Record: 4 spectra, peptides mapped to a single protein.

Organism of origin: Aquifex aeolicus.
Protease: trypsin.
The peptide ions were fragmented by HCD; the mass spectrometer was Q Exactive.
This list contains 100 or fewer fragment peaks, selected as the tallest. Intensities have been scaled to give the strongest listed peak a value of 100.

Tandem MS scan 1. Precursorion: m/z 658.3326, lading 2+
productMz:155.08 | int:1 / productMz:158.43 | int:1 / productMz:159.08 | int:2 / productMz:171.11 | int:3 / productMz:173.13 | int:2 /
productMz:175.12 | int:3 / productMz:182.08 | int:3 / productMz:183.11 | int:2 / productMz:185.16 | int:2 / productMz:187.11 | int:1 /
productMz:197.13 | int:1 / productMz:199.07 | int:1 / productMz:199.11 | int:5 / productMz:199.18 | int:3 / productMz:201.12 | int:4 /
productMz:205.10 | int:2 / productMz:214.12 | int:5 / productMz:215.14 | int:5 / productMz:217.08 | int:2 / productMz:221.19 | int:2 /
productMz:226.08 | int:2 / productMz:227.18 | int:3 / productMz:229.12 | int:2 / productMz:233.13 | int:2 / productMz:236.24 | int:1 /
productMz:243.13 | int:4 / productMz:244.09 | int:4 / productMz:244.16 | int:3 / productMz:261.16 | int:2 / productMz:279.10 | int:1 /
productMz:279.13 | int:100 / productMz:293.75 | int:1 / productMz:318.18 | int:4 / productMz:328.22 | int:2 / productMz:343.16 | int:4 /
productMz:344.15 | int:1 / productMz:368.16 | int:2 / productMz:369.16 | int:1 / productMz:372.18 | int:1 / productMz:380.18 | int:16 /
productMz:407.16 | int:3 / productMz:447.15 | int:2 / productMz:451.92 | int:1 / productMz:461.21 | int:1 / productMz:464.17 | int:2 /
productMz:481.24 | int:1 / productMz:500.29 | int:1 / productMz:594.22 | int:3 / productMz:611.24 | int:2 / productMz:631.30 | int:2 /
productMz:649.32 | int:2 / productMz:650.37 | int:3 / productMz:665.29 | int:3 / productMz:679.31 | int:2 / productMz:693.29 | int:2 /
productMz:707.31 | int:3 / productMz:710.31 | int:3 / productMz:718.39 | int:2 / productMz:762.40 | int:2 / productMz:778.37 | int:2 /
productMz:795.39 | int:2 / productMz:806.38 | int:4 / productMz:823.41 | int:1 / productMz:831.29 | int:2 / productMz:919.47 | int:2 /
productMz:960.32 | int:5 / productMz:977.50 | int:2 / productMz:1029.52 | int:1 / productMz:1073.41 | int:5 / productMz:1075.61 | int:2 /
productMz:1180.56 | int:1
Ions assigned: 182.08 (y1 +Y), 279.13 (y2 +P), 380.18 (y3 +T), 214.12 (b2 +VN), 343.16 (b3 +E), 710.31 (b6 +YGF), 693.29 (b6-NH3), 806.38 (b7-NH3), 649.32 (prec-H2O 2+), 171.11 (int(TP-CO)), 197.13 (int(IT-H2O)), 199.11 (int(TP)), 199.18 (int(LI-CO)), 205.10 (int(GF)), 215.14 (int(IT)), 226.08 (int(NE-H2O)), 227.18 (int(LI)), 244.09 (int(NE)), 261.16 (int(FL)), 318.18 (int(GFL)), 328.22 (int(LIT)), 368.16 (int(YGF)), 407.16 (int(NEY)), 481.24 (int(YGFL))
Candidate sequences:
* VNEYGFLITPY - almost certain

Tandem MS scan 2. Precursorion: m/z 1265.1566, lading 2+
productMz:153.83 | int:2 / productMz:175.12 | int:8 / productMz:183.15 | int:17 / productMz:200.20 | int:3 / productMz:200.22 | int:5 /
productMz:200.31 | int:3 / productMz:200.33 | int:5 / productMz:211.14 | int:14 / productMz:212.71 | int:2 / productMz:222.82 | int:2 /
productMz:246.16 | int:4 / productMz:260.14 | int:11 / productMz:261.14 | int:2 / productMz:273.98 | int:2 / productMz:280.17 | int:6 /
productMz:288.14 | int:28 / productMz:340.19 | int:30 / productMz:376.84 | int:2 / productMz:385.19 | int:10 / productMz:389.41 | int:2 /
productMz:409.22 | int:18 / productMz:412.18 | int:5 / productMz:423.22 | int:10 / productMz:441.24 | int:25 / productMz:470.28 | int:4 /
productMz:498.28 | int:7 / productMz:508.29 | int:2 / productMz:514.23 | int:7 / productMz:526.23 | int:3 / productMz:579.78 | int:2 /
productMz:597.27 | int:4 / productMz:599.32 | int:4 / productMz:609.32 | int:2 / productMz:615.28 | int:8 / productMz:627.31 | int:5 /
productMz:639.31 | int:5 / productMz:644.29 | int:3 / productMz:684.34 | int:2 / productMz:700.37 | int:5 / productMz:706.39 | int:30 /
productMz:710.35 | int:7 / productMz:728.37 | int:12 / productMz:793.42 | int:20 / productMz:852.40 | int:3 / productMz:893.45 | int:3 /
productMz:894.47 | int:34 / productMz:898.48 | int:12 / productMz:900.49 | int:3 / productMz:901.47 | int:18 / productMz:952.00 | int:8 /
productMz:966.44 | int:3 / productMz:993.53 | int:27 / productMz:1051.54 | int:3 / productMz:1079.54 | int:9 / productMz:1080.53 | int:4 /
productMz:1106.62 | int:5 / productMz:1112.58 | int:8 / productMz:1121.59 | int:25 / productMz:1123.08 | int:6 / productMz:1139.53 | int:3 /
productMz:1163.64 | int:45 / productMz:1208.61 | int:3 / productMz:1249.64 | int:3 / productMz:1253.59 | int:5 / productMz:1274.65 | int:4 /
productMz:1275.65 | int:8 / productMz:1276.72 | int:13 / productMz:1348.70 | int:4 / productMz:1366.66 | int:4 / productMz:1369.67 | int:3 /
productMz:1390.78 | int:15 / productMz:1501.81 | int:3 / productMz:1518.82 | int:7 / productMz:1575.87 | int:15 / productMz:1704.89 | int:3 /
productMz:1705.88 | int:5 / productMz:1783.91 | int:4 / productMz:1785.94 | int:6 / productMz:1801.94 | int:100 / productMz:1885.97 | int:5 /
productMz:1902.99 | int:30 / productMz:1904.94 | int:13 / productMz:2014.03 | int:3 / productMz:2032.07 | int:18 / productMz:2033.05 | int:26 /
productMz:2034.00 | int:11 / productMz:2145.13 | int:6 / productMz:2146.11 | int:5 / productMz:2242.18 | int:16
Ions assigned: 175.12 (y1 +R), 246.16 (y2 +A), 409.22 (y3 +Y), 508.29 (y4 +V), 706.39 (y6 +PT), 793.42 (y7 +S), 894.47 (y8 +T), 993.53 (y9 +V), 1106.62 (y10 +L), 1163.64 (y11 +G), 1276.72 (y12 +I), 1390.78 (y13 +N), 1518.82 (y14 +Q), 1575.87 (y15 +G), 1704.89 (y16 +E), 1801.94 (y17 +P), 901.47 (y17 2+), 1902.99 (y18 +T), 952.00 (y18 2+), 2032.07 (y19 +E), 2145.13 (y20 +I), 2242.18 (y21 +P), 1121.59 (y21 2+), 1208.61 (y22 2+ +C(+71.04)), 288.14 (b2 +IC(+71.04)), 385.19 (b3 +P), 498.28 (b4 +I), 627.31 (b5 +E), 728.37 (b6 +T), 1139.53 (b10), 1253.59 (b11 +N), 1366.66 (b12 +I), 1501.81 (y14-NH3), 1783.91 (y17-H2O), 1885.97 (y18-NH3), 2014.03 (y19-H2O), 1112.58 (y21-H2O 2+), 710.35 (b6-H2O), 260.14 (a2), 470.28 (a4), 599.32 (a5), 700.37 (a6), 183.15 (int(PI-CO)), 211.14 (int(PI)), 340.19 (int(PIE)), 412.18 (int(PEGQ)), 441.24 (int(PIET)), 514.23 (int(C(+71.04)PIE)), 526.23 (int(PEGQN)), 639.31 (int(PEGQNI)), 1705.88 (y16 isotope)
Candidate sequences:
* IC(+71.04)PIETPEGQNIGLVTSPTVYAR - highly likely

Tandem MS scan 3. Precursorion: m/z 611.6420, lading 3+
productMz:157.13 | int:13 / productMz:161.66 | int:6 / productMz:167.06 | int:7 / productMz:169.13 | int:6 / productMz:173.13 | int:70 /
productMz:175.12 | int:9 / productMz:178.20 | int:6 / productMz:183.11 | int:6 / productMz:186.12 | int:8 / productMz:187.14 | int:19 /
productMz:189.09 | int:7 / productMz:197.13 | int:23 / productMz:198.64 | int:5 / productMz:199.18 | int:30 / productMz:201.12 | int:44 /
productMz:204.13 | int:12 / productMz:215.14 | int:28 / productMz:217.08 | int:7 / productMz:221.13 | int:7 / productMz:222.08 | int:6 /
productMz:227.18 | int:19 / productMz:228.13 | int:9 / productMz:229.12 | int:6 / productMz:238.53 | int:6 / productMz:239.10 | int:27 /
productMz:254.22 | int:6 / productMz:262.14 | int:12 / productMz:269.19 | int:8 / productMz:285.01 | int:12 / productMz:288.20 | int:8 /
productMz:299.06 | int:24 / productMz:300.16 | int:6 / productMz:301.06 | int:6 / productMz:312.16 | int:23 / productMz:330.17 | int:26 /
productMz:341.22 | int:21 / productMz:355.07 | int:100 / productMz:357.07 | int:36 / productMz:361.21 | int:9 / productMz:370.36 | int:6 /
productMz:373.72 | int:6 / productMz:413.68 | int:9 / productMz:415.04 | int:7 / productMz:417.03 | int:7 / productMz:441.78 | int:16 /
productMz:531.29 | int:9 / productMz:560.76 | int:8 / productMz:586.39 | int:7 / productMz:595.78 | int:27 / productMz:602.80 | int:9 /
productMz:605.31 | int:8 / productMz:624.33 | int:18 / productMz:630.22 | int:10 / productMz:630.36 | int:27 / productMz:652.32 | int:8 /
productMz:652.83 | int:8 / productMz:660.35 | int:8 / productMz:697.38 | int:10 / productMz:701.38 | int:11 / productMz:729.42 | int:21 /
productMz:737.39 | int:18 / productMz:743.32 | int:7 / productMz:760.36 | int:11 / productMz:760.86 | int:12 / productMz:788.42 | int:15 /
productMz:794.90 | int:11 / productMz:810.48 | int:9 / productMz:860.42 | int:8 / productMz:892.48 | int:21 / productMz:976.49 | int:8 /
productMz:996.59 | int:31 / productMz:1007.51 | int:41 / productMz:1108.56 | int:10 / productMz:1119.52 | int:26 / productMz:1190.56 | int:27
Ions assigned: 262.14 (y2 +DK), 361.21 (y3 +V), 701.38 (y6 +PKD), 788.42 (y7 +S), 1119.52 (y10 +N(+0.98)DT), 1190.56 (y11 +A), 595.78 (y11 2+), 652.32 (y12 2+ +L), 760.36 (y14 2+ +DT), 201.12 (b2 +SL), 183.11 (b2-H2O), 173.13 (a2), 300.16 (int(LAN(+0.98))), 312.16 (int(IDT-H2O)), 330.17 (int(IDT)), 652.83 (y12 2+ isotope), 760.86 (y14 2+ isotope)
Candidate sequences:
* SLIDTLAN(+0.98)DTSPKDVDK - highly likely

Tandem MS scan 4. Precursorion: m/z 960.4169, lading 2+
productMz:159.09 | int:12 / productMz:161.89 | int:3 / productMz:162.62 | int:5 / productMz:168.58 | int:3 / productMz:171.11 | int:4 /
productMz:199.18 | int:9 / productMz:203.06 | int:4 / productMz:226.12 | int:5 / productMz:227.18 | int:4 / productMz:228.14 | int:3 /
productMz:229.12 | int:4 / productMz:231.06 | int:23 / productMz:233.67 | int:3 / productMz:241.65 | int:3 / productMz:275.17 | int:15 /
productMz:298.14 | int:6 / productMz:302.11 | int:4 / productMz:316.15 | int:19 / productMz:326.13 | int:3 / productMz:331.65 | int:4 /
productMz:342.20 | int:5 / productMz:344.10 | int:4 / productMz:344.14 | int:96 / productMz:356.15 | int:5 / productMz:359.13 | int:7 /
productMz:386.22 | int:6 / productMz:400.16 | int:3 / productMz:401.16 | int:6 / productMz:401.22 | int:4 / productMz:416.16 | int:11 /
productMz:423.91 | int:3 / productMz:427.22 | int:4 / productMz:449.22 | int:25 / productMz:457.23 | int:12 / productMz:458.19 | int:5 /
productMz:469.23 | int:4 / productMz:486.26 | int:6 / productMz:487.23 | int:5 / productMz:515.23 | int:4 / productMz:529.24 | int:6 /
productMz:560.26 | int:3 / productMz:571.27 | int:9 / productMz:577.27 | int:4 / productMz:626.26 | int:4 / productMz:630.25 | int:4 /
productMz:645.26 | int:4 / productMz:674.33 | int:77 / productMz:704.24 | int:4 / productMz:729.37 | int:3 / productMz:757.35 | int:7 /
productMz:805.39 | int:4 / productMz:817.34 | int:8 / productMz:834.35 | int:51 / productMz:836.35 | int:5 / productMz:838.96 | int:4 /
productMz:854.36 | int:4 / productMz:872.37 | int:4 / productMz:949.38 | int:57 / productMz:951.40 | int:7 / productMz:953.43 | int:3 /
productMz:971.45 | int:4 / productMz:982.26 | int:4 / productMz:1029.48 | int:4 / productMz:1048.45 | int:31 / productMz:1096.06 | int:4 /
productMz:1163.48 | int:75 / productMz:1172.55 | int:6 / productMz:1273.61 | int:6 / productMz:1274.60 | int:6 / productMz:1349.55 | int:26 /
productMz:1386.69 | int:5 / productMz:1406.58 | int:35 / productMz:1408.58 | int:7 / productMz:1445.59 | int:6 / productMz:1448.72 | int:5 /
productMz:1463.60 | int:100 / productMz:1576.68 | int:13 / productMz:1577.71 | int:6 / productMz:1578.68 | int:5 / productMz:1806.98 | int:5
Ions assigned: 275.17 (y3 +GAK), 449.22 (y4 +C(+71.04)), 577.27 (y5 +Q), 674.33 (y6 +P), 834.35 (y7 +C(+57.02)), 949.38 (y8 +D), 1048.45 (y9 +V), 1163.48 (y10 +D), 1349.55 (y11 +W), 1406.58 (y12 +G), 1463.60 (y13 +G), 1576.68 (y14 +L), 231.06 (b2 +DD), 344.14 (b3 +L), 457.23 (b4 +L), 571.27 (b6 +GG), 757.35 (b7 +W), 872.37 (b8 +D), 971.45 (b9 +V), 817.34 (y7-NH3), 1445.59 (y13-H2O), 326.13 (b3-H2O), 854.36 (b8-H2O), 953.43 (b9-H2O), 203.06 (a2), 316.15 (a3), 951.40 (prec-H2O 2+), 171.11 (int(LG)), 199.18 (int(LL-CO)), 226.12 (int(PQ)), 227.18 (int(LL)), 228.14 (int(LGG)), 229.12 (int(DL)), 302.11 (int(WD)), 342.20 (int(DLL)), 359.13 (int(GWD)), 400.16 (int(PQC(+71.04))), 416.16 (int(GGWD)), 159.09 (imm(W))
Candidate sequences:
* DDLLGGWDVDC(+57.02)PQC(+71.04)GAK - highly likely

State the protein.
DNA-directed RNA polymerase subunit beta (rpoB, O67762).

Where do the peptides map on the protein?
DDLLGGWDVDCPQCGAK (89-105), SLIDTLANDTSPKDVDK (351-367), ICPIETPEGQNIGLVTSPTVYAR (640-662), VNEYGFLITPY (663-673).

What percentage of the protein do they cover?
They cover 5% of the protein, 68 of its 1468 residues.